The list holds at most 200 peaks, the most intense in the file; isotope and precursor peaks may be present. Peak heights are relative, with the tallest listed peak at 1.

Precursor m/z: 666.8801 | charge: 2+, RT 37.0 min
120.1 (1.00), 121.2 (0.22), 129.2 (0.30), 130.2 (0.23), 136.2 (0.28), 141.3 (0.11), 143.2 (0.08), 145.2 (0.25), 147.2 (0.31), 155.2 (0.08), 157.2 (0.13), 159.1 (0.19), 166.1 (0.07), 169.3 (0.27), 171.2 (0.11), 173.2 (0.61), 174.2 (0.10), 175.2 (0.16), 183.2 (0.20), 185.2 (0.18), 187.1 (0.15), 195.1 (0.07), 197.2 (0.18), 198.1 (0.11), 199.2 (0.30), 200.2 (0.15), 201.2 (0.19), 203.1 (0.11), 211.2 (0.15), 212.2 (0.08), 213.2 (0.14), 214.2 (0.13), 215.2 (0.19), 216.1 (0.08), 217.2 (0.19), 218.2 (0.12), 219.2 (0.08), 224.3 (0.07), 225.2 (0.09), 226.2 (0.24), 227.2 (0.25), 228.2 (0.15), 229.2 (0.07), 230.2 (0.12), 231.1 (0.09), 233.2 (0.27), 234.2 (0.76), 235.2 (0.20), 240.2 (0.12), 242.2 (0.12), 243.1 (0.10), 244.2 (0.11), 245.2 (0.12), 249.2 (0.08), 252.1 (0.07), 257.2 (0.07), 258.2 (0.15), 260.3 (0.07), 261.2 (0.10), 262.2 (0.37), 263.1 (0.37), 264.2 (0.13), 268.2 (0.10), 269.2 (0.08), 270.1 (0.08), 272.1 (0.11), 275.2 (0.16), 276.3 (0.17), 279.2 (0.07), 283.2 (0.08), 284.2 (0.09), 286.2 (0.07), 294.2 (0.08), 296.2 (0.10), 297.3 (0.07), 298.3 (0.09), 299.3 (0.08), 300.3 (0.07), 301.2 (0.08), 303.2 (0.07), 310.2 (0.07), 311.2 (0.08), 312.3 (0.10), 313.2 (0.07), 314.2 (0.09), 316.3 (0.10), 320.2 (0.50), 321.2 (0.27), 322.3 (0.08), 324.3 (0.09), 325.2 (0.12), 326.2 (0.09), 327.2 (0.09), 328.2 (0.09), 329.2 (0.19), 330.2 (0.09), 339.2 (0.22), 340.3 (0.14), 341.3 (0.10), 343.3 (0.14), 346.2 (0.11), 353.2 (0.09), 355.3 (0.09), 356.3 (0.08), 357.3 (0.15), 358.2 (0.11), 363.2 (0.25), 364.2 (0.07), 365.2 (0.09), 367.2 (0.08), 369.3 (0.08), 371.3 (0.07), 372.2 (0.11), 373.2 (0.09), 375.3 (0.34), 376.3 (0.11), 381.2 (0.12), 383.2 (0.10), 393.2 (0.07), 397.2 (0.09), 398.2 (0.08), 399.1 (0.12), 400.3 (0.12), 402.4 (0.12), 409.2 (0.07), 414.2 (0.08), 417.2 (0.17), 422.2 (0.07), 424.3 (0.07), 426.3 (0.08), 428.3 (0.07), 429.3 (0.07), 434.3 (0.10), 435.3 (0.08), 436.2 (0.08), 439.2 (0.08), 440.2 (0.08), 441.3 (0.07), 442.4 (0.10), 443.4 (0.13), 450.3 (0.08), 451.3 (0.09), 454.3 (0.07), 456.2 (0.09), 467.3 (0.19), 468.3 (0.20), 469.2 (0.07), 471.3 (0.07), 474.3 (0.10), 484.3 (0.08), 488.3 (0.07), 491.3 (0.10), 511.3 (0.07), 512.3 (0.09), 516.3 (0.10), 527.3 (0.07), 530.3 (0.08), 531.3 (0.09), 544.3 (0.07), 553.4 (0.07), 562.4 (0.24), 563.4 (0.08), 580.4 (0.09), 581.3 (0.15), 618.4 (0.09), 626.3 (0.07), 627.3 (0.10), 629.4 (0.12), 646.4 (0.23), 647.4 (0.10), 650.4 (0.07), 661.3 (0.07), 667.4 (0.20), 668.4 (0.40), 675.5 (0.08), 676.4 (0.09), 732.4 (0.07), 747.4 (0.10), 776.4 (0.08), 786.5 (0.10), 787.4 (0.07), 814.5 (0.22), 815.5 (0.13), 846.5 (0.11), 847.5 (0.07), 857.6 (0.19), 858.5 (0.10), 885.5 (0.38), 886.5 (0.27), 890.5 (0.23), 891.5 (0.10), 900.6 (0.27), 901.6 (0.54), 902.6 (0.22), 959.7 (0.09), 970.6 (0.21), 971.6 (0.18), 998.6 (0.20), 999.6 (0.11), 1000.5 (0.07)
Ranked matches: {"TAFIPQIQISSK": "very strong, 99%"}
Precursor mass error: +0.6 ppm
Share of listed intensity explained: 18%
Bond coverage: 10 of 11
Protein's organism: Apis mellifera
Measured neutral mass: 1331.746 Da
Ions assigned: 120.1 immonium F, 234.2 y2, 173.2 b2, 320.2 b3, 147.2 y1, 129.2 y1-H2O, 321.2 y3, 900.6 y8, 145.2 a2, 562.4 y5, 434.3 y4, 512.3 b5-H2O, 563.4 y5 isotope, 675.5 y6, 530.3 b5, 544.3 y5-H2O

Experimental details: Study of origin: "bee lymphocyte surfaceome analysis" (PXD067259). This one is from Apis mellifera. Sample conditions: material: hemocytes; extract: cell-surface tryptic shaving peptides. The digest was prepared with trypsin. Spectra from Orbitrap Exploris 240, fragmentation method HCD. Fragment masses are of low resolution, good to about 0.5 m/z.